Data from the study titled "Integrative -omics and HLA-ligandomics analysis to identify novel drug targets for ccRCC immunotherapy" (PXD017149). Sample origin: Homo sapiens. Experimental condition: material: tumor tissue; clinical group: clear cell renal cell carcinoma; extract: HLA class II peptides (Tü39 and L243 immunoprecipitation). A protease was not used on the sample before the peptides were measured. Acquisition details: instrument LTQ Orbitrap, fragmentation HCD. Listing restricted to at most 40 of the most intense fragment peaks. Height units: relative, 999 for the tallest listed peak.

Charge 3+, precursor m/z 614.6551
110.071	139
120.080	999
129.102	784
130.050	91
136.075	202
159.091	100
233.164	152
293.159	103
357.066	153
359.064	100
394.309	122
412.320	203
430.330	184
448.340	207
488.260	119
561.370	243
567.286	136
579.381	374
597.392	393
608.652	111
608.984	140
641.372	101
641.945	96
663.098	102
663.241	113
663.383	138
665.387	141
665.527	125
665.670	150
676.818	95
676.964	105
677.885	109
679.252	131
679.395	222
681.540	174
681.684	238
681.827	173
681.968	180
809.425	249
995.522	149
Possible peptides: {"EANKYQISVNKYRGTA": "tentative, 60%"}
Neutral mass: 1840.943 Da
Peak assignments: 809.425 -> y7, 136.075 -> immonium Y, 995.522 -> y9, 608.984 -> prec-NH3+++, 567.286 -> y5, 608.652 -> prec-H2O+++